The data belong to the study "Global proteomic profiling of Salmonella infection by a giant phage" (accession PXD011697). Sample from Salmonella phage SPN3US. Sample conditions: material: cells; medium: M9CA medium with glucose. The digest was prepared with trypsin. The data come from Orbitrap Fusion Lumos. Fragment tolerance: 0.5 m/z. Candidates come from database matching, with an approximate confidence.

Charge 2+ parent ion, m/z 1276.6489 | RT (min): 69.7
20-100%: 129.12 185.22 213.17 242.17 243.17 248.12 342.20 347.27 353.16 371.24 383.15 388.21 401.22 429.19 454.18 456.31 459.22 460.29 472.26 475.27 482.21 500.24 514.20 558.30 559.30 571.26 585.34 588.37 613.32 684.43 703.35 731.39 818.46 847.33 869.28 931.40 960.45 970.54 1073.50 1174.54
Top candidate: VLESAIANAE[+14.0157]HNDGADIDDLKVTK
Probability: 75%
Not ruled out: VLESAIANAEHND[+14.0157]GADIDDLKVTK, probability 10%
Localization is not certain.
Precursor neutral mass: 2551.283 Da
Fragment annotation, assuming the first:
mz,ion
248.12,y2
347.27,y3
475.27,y4
588.37,y5
703.35,y6
818.46,y7
931.40,y8
1174.54,y11
970.54,y18²⁺
213.17,b2
342.20,b3
429.19,b4
500.24,b5
613.32,b6
684.43,b7
129.12,y1-H2O
571.26,y5-NH3
482.21,b5-H2O
185.22,a2
401.22,a4
472.26,a5
585.34,a6